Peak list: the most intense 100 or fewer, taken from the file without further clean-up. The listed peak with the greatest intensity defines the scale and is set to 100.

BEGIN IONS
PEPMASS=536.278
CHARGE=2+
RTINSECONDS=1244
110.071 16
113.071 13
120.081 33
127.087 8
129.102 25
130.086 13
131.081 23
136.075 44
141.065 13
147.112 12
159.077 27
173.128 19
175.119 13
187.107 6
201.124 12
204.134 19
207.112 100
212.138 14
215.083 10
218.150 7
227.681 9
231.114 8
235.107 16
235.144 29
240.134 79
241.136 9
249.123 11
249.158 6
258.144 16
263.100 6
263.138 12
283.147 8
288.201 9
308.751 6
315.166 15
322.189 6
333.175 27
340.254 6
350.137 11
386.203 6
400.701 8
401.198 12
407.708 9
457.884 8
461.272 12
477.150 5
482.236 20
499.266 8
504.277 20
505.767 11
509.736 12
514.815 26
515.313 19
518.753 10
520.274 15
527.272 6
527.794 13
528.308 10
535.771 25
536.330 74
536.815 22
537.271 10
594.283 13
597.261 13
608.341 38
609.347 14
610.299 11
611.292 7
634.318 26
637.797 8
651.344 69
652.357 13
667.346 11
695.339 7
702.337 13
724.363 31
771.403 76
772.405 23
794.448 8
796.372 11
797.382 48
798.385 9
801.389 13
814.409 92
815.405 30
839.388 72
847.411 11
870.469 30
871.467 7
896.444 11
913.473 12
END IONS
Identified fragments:
| m/z | ion |
|---|---|
| 147.112 | y1 +K |
| 204.134 | y2 +G |
| 333.175 | y3 +E |
| 504.277 | y4 +K[Carbamyl] |
| 651.344 | y5 +F |
| 814.409 | y6 +Y |
| 407.708 | y6^2 |
| 913.473 | y7 +V |
| 159.077 | b2 +GT |
| 258.144 | b3 +V |
| 129.102 | y1-H2O |
| 130.086 | y1-NH3 |
| 187.107 | y2-NH3 |
| 315.166 | y3-H2O |
| 634.318 | y5-NH3 |
| 797.382 | y6-NH3 |
| 896.444 | y7-NH3 |
| 141.065 | b2-H2O |
| 240.134 | b3-H2O |
| 131.081 | a2 |
| 527.272 | parent-H2O^2 |
| 482.236 | internal-YFK[Carbamyl] |
| 120.081 | F immonium |
| 136.075 | Y immonium |
| 241.136 | b3-H2O 13C |
| 798.385 | y6-NH3 13C |
Possible peptides:
  GTVYFK[Carbamyl]EGK [0.90]
Mods: carbamylation on K6
Molecular formula: C49H74N12O15
Monoisotopic mass: 1070.5397 Da
Bonds covered: 7 of 8
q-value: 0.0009
Source protein: Peptidyl-prolyl cis-trans isomerase FKBP4 (FKBP4, Q02790)
Position in protein: 277-285
Organism: Homo sapiens
Observed mass: 1070.541 Da
Order taken from the database: G1-T2

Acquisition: The biological material was derived from Homo sapiens. Conditions of this sample: material: colon biopsy tissue; clinical group: severe ulcerative colitis; treatment: none (no infliximab history). Cleavage enzyme: trypsin. Instrument = Orbitrap Exploris 480; fragmentation = HCD.